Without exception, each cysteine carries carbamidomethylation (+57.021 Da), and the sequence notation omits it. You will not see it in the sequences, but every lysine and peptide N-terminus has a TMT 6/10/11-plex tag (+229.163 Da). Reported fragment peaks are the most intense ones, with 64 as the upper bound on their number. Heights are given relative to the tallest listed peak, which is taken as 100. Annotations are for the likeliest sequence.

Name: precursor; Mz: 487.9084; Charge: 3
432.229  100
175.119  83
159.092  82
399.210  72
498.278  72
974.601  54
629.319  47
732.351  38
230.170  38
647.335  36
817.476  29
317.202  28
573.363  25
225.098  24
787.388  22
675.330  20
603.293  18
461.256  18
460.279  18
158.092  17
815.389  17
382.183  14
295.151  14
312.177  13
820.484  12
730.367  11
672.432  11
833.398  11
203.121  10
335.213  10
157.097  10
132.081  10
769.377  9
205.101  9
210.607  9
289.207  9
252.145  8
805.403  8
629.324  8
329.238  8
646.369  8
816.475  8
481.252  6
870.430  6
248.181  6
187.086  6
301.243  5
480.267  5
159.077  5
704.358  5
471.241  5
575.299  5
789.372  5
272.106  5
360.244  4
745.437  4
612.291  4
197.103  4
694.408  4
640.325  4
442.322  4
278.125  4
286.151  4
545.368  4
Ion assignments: 175.119 = y1 +R, 312.177 = y2 +H, 399.210 = y3 +S, 498.278 = y4 +V, 629.319 = y5 +M, 730.367 = y6 +T, 787.388 = y7 +G, 317.202 = b1 +S, 432.229 = b2 +D, 675.330 = b4 +GW, 732.351 = b5 +G, 833.398 = b6 +T, 158.092 = y1-NH3, 295.151 = y2-NH3, 382.183 = y3-NH3, 480.267 = y4-H2O, 481.252 = y4-NH3, 612.291 = y5-NH3, 769.377 = y7-H2O, 471.241 = b3-H2O, 815.389 = b6-H2O, 289.207 = a1, 461.256 = a3, 647.335 = a4, 704.358 = a5, 805.403 = a6, 159.077 = GT internal, 197.103 = SH-CO internal, 225.098 = SH internal, 159.092 = W immonium, 230.170 = intact tag
Top candidate: SDGWGTMVSHR
Conf.: confident
Theoretical neutral mass: 1460.7033 Da; Error: +0.0 ppm; Neutral mass: 1460.703 Da

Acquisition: Whole animals (pooled for small species); reduction with TCEP, alkylation with IAA, trypsin digestion and TMT 10-plex labelling on SP3 beads; nano-UPLC C18 150-min gradient, chip-based ESI, Q Exactive HCD. Sample details: organism: Eulimnogammarus cyaneus; material: whole body; mixed conditions: heat shock (24.6 °C, 24 h), control 6 °C before and after exposition, pooled reference. Proteolysis: trypsin. The experiment used Q Exactive as its mass spectrometer. The peak lists were processed by MaxQuant, which moves fragments of known charge to their 1+ m/z.